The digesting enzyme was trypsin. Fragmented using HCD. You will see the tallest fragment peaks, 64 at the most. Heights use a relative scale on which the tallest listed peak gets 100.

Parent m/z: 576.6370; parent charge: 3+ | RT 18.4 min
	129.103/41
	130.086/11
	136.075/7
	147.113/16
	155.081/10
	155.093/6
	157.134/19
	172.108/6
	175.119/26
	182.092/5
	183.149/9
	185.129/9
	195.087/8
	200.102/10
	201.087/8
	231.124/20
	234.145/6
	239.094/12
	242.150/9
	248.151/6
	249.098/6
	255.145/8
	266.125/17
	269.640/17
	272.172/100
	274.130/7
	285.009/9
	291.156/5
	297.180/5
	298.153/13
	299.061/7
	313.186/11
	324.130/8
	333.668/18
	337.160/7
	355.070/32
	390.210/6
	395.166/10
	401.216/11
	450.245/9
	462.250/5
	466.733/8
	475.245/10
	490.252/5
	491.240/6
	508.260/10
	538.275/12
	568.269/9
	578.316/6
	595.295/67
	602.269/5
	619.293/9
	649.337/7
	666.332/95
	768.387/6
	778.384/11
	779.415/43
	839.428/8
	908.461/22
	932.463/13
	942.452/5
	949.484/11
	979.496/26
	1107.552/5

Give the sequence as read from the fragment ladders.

Precursor neutral mass is 1726.889 Da (m/z 576.6370, charge state 3+).

y series, read from the C-terminus, beginning at water plus a proton (19.018):
y1 175.119: +156.101 = R
y2 272.172: +97.053 = P
y3 401.216: +129.044 = E
y4 538.275: +137.059 = H
y5 595.295: +57.020 = G
y6 666.332: +71.037 = A
y7 779.415: +113.083 = L/I
y8 908.461: +129.046 = E
y9 979.496: +71.035 = A
y10 1107.552: +128.056 = Q
Last y ion to whole peptide (MH+): 620.34 = a gap that this step does not resolve

Reading the b ions from the N-terminus, with a proton (1.007) as the start:
b1 172.108: +171.101 = K with the terminal +43.01
b(n) 508.260: +336.152 = a gap that this step does not resolve
b(n) 949.484: +441.224 = a gap that this step does not resolve

Between the cleavages of b 508.260 and y 1107.552, by the precursor mass: 113.09 = L/I

What the steps support is (+43.01)-K[gap 336.152]LQAELAGHEPR; they leave the rest open. L = Leu or Ile.

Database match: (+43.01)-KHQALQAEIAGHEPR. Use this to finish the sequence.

336.152: HQA, 336.155 by calculation
Calculated mass 1726.886 Da; observed 1726.889 Da.

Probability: 99%
Fragment ions: 175.119 = y1 | 272.172 = y2 | 401.216 = y3 | 538.275 = y4 | 269.640 = y4 2+ | 595.295 = y5 | 298.153 = y5 2+ | 666.332 = y6 | 333.668 = y6 2+ | 779.415 = y7 | 390.210 = y7 2+ | 908.461 = y8 | 979.496 = y9 | 490.252 = y9 2+ | 1107.552 = y10 | 172.108 = b1 | 508.260 = b4 | 949.484 = b8 | 475.245 = b8 2+ | 255.145 = y2-NH3 | 291.156 = b2-H2O | 491.240 = b4-NH3 | 932.463 = b8-NH3 | 466.733 = b8-NH3 2+ | 768.387 = b14-H2O 2+ | 157.134 = internal-AL-CO | 185.129 = internal-AL | 195.087 = internal-GH | 200.102 = internal-QA | 201.087 = internal-AE | 242.150 = internal-LQ | 266.125 = internal-HQ | 313.186 = internal-QAL | 324.130 = internal-GHE | 337.160 = internal-HQA | 395.166 = internal-AGHE | 450.245 = internal-HQAL